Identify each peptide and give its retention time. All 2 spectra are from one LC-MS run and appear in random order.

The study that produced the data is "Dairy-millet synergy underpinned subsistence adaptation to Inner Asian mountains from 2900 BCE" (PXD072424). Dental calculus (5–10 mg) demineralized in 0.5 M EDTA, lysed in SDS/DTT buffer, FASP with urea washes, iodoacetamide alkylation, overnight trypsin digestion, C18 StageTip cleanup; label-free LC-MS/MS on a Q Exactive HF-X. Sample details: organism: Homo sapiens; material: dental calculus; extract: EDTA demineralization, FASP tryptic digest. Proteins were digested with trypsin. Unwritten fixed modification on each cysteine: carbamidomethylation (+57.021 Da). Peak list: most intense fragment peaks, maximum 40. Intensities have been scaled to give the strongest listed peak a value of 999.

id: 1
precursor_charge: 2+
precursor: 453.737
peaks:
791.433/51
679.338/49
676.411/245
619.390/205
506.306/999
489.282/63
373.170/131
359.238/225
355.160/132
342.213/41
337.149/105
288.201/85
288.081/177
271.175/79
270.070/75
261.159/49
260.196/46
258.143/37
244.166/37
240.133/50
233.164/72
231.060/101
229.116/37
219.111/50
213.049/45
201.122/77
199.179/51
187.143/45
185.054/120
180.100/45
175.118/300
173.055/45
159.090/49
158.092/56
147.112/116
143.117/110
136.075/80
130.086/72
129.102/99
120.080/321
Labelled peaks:
m/z 175.118: y1 +R
m/z 288.201: y2 +L
m/z 359.238: y3 +A
m/z 506.306: y4 +F
m/z 619.390: y5 +I
m/z 676.411: y6 +G
m/z 791.433: y7 +D
m/z 231.060: b2 +DD
m/z 288.081: b3 +G
m/z 158.092: y1-NH3
m/z 271.175: y2-NH3
m/z 342.213: y3-NH3
m/z 489.282: y4-NH3
m/z 213.049: b2-H2O
m/z 270.070: b3-H2O
m/z 173.055: internal-DG
m/z 219.111: internal-FA
m/z 233.164: internal-IF-CO
m/z 261.159: internal-IF
m/z 120.080: F immonium
Candidate: DDGIFALR
ID confidence: confident
Competing matches: none
tR = 46.8 min

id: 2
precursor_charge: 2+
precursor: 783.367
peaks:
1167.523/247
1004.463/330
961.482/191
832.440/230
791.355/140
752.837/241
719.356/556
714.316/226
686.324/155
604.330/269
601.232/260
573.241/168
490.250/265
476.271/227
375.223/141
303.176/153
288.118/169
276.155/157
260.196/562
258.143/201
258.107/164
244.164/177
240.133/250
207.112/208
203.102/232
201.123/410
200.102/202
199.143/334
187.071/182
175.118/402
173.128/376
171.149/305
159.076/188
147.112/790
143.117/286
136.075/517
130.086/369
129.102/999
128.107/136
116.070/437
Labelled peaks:
m/z 147.112: y1 +K
m/z 276.155: y2 +E
m/z 476.271: y4 +SL
m/z 604.330: y5 +Q
m/z 719.356: y6 +N[+0.9840]
m/z 832.440: y7 +L
m/z 961.482: y8 +E
m/z 201.123: b2 +VT
m/z 258.143: b3 +G
m/z 129.102: y1-H2O
m/z 130.086: y1-NH3
m/z 240.133: b3-H2O
m/z 173.128: a2
m/z 258.107: internal-GEA
m/z 288.118: internal-TGE
Candidate: VTGEAM[+15.9949]ELN[+0.9840]QSLEK
ID confidence: fairly confident
Competing matches: none
tR = 30.0 min